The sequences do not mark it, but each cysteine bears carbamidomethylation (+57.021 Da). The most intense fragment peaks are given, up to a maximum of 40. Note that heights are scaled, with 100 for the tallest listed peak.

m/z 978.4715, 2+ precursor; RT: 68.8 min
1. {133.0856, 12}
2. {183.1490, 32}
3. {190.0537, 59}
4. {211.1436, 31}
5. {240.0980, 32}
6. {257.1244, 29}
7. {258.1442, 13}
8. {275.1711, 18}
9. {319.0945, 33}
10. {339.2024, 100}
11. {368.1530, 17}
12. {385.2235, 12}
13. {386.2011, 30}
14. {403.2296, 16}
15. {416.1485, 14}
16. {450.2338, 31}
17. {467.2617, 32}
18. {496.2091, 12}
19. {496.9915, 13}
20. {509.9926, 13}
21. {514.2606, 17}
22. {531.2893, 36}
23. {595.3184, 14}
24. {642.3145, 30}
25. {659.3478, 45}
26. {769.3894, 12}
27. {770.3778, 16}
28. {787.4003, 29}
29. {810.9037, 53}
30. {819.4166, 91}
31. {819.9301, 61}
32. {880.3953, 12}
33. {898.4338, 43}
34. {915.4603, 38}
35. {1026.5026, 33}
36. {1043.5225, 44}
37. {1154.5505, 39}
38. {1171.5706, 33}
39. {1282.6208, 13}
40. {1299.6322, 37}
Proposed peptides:
1. (carb)-NWRRQQQQQQQQQQ as its M+1 isotope (0.60)
Precursor neutral mass: 1954.928 Da (M+1 peak)
Explained peaks:
1. {133.0856, 12} "?"
2. {183.1490, 32} "?"
3. {190.0537, 59} "?"
4. {211.1436, 31} "?"
5. {240.0980, 32} "?"
6. {257.1244, 29} "y(2)-18"
7. {258.1442, 13} "?"
8. {275.1711, 18} "?"
9. {319.0945, 33} "?"
10. {339.2024, 100} "?"
11. {368.1530, 17} "?"
12. {385.2235, 12} "?"
13. {386.2011, 30} "?"
14. {403.2296, 16} "?"
15. {416.1485, 14} "?"
16. {450.2338, 31} "?"
17. {467.2617, 32} "?"
18. {496.2091, 12} "?"
19. {496.9915, 13} "?"
20. {509.9926, 13} "?"
21. {514.2606, 17} "?"
22. {531.2893, 36} "?"
23. {595.3184, 14} "?"
24. {642.3145, 30} "?"
25. {659.3478, 45} "?"
26. {769.3894, 12} "?"
27. {770.3778, 16} "?"
28. {787.4003, 29} "?"
29. {810.9037, 53} "?"
30. {819.4166, 91} "?"
31. {819.9301, 61} "?"
32. {880.3953, 12} "?"
33. {898.4338, 43} "?"
34. {915.4603, 38} "?"
35. {1026.5026, 33} "?"
36. {1043.5225, 44} "?"
37. {1154.5505, 39} "?"
38. {1171.5706, 33} "?"
39. {1282.6208, 13} "?"
40. {1299.6322, 37} "?"

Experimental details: The sample under study is from Homo sapiens. The spectra were recorded with HCD fragmentation.